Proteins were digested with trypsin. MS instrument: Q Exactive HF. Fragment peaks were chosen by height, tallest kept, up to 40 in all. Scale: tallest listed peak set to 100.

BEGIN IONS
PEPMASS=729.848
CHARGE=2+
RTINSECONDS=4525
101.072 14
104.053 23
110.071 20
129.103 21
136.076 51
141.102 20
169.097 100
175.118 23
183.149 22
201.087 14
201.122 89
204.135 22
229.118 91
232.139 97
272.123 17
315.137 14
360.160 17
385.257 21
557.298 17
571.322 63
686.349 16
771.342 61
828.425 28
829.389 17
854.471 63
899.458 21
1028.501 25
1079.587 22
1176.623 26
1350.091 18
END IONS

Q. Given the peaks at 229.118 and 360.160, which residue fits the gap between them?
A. The spacing comes out at 131.042. That corresponds to methionine (M), residue mass 131.040.

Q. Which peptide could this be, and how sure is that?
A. DLMAEAAADGEPIR
Assignment confidence: very strong, 99%

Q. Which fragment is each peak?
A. 175.118 = y_1 | 385.257 = y_3 | 571.322 = y_5 | 686.349 = y_6 | 828.425 = y_8 | 899.458 = y_9 | 1028.501 = y_10 | 229.118 = b_2 | 360.160 = b_3 | 201.122 = a_2 | 272.123 = AEA internal | 104.053 = M immonium

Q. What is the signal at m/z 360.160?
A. Peak m/z 360.160 -> b_3: the first 3 residues (DLM), charge 1+.

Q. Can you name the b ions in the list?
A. b2 and b3.